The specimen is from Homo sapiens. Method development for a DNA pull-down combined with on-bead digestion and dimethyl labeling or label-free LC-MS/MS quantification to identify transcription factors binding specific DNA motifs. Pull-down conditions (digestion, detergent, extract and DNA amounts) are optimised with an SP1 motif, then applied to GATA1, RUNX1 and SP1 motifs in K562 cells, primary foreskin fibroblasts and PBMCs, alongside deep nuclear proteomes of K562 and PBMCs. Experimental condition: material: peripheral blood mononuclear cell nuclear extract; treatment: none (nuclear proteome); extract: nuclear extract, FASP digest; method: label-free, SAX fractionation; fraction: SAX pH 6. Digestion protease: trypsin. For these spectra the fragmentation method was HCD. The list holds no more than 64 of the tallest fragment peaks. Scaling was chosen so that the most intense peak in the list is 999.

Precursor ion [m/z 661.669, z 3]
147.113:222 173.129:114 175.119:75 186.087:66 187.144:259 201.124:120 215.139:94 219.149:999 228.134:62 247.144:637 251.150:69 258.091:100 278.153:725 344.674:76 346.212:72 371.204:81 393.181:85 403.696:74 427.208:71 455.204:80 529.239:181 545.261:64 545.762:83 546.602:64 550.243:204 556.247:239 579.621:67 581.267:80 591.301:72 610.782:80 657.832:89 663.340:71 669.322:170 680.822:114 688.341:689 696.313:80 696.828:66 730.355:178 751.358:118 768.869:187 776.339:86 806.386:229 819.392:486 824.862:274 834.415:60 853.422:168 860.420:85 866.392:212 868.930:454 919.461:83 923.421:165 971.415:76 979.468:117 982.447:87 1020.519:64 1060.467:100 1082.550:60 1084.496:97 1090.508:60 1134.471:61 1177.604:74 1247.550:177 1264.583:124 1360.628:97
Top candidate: FVVTGSKDETIHIYDMK (0.99)
Modifications: none; Chemical formula: C89H139N21O28S; From protein: p21-activated protein kinase-interacting protein 1 (PAK1IP1, Q9NWT1); Species: Homo sapiens; Measured neutral mass: 1981.985 Da
Matched peaks:
147.113: y1
278.153: y2
393.181: y3
556.247: y4
669.322: y5
806.386: y6
403.696: y6++
919.461: y7
1020.519: y8
1264.583: y10
768.869: y13++
819.392: y14++
546.602: y14+++
868.930: y15++
579.621: y15+++
247.144: b2
346.212: b3
1177.604: b11
657.832: b12++
853.422: b15++
1247.550: y10-NH3
860.420: y15-NH3++
219.149: a2
173.129: internal-VT-CO
187.144: internal-TI-CO
201.124: internal-VT
215.139: internal-TI
251.150: internal-IH
529.239: internal-HIYD